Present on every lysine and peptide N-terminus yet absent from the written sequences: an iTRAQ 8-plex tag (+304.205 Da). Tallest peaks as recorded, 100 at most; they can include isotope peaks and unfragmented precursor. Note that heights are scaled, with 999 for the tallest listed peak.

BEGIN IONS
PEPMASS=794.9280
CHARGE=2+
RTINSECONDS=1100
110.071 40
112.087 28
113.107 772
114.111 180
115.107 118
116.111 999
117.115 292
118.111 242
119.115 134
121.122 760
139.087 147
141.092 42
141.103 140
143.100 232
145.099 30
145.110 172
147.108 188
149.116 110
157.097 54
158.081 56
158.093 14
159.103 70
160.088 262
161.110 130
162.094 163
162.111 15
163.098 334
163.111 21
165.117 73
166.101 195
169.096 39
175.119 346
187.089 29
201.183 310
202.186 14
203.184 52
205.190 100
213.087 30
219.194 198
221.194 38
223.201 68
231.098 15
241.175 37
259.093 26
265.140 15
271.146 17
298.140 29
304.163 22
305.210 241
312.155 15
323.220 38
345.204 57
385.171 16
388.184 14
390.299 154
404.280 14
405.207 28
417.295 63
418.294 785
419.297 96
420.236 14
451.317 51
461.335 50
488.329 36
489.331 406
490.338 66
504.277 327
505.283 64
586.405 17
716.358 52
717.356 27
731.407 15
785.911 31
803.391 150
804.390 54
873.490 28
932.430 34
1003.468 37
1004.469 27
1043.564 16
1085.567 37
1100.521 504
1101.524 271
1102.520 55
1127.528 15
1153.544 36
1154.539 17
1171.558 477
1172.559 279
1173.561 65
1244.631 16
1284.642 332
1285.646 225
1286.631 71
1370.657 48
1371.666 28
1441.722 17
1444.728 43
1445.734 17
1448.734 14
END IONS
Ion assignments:
175.119	y1
304.163	y2
405.207	y3
504.277	y4
716.358	y6
803.391	y7
932.430	y8
1003.468	y9
1100.521	y10
1171.558	y11
418.294	b1
489.331	b2
873.490	b6
1085.567	b8
158.093	y1-NH3
388.184	y3-NH3
1153.544	y11-H2O
390.299	a1
461.335	a2
785.911	p-H2O++
141.103	AP-CO internal
169.096	AP internal
213.087	PD internal
231.098	TE internal
298.140	PAE internal
312.155	PDV internal
385.171	PAES internal
112.087	immonium R-NH3
305.210	intact tag
113.107	tag reporter
114.111	tag reporter
115.107	tag reporter
116.111	tag reporter
117.115	tag reporter
118.111	tag reporter
119.115	tag reporter
121.122	tag reporter
419.297	b1 13C
490.338	b2 13C
505.283	y4 13C
717.356	y6 13C
804.390	y7 13C
1004.469	y9 13C
1101.524	y10 13C
1102.520	y10 13C2
1154.539	y11-H2O 13C
1172.559	y11 13C
1173.561	y11 13C2
Best hit: IAPAESPDVTER (0.99)
Modifications: only the fixed ones | Precursor mass error: +0.2 ppm | Explained intensity: 66% | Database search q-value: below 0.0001 | Observed mass: 1587.841 Da

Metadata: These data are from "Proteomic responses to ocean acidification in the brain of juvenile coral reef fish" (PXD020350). Sample source (organism): Acanthochromis polyacanthus. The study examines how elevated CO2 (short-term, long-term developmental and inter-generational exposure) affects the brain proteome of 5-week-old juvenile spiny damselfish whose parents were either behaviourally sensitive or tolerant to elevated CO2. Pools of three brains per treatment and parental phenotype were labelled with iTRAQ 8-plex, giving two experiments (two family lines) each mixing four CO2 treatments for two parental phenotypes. Experimental condition: material: whole brain; time: juvenile, 5 weeks old; extract: protein, tryptic peptides, SCX fractionated; mixed channels: control and elevated CO2 (short-term, long-term, inter-generational) for sensitive and tolerant parental phenotypes. Protein cleavage by trypsin. Acquisition was done on Q Exactive HF.